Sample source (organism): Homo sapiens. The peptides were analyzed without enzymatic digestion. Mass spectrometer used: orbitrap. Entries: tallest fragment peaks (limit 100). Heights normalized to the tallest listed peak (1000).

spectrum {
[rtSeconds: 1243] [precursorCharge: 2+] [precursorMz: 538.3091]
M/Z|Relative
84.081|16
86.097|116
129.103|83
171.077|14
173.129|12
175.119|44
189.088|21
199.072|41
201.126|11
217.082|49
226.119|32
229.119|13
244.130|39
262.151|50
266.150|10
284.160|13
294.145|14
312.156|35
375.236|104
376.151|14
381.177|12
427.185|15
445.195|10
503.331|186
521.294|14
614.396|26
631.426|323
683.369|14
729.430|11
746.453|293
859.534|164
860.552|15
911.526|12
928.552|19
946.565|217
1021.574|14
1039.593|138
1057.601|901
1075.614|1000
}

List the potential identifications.
ESIDKKISR
Estimated confidence: very strong, 99%

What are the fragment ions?
84.081 K-17 immonium | 86.097 L/I immonium | 173.129 internal SI-28 | 175.119 y1 | 189.088 a2 | 199.072 b2-18 | 201.126 internal SI | 217.082 b2 | 229.119 internal ID | 244.130 internal DK | 262.151 y2 | 312.156 b3-18 | 375.236 y3 | 427.185 b4-18 | 445.195 b4 | 503.331 y4 | 614.396 y5-17 | 631.426 y5 | 683.369 b6-18 | 729.430 y6-17 | 746.453 y6 | 859.534 y7 | 928.552 y8-18 | 946.565 y8 | 1075.614 prec

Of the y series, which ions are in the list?
y1, y2, y3, y4, y5, y6, y7 and y8.

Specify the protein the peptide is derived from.
Charged multivesicular body protein 5 (CHMP5, Q9NZZ3), residues 29 to 37.

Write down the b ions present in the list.
b2 and b4.

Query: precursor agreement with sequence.
Since the calculated m/z is 538.3089, the error works out to +0.3 ppm.